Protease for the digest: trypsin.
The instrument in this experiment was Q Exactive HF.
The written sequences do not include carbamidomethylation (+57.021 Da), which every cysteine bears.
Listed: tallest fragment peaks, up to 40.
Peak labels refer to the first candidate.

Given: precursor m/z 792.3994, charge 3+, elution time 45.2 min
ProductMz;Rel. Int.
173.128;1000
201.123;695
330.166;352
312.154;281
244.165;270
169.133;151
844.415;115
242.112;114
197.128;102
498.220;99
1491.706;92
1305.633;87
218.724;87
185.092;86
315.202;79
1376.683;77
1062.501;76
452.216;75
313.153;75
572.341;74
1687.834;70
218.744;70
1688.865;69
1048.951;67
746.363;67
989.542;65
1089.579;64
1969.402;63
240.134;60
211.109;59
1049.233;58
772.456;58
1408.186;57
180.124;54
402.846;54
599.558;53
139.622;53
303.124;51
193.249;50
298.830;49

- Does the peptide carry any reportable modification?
  No, none to report.

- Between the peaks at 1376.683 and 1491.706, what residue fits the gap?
  With a residue mass of 115.027, aspartate (D) matches the gap of 115.023.

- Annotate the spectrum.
  y2 244.165, y3 315.202, y5 572.341, y7 772.456, y10 1089.579, y13 1376.683, y14 1491.706, y14++ 746.363, y16 1687.834, y16++ 844.415, b2 201.123, b3 330.166, b3-H2O 312.154, a2 173.128, int. PV-CO 169.133, int. PV 197.128, int. PVDAD 498.220

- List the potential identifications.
  SIEVGTTPVDADTTTDTVKEAPK
Certainty: 99%

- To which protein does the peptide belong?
  RNA polymerase II degradation factor 1 (KXV57_007049, A0A8H4HSN5), residues 193 to 215.

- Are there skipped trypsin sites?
  The chain stayed uncut after K19, which makes 1.